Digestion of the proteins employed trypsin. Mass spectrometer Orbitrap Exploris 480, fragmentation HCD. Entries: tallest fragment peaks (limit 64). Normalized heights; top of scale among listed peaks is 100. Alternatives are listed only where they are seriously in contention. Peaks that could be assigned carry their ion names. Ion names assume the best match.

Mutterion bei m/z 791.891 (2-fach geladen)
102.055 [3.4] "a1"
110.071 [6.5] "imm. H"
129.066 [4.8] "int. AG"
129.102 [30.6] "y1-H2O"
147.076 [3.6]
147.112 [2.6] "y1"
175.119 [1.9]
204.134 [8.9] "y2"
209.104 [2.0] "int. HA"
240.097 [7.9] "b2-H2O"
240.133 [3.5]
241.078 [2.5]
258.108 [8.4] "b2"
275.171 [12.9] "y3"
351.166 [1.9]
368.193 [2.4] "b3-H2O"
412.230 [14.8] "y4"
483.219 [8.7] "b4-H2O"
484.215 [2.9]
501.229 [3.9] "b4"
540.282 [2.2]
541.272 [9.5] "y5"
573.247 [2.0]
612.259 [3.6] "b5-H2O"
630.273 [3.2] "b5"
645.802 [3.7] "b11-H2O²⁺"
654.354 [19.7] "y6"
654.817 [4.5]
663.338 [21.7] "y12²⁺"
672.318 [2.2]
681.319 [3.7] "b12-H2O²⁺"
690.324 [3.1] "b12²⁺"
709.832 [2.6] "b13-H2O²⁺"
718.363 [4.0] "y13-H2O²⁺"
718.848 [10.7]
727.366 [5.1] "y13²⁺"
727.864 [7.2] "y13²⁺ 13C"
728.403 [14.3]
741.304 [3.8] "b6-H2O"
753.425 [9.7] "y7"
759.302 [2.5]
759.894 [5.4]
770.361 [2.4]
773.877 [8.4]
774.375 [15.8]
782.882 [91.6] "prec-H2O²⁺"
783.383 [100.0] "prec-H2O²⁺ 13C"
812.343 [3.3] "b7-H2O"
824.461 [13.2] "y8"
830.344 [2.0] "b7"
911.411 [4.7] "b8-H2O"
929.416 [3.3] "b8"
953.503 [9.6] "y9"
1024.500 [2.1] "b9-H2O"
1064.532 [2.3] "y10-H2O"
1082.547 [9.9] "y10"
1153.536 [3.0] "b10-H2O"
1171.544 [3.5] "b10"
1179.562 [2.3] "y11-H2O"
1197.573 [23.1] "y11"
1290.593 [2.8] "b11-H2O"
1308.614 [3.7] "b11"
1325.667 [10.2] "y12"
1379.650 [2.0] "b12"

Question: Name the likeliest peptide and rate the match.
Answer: EQKDEEAVLEHAGK
Confidence in the match: 99%

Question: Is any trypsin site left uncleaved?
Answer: 1; cleavage was missed after K3.

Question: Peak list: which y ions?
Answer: y1, y2, y3, y4, y5, y6, y7, y8, y9, y10, y11, y12 and y13.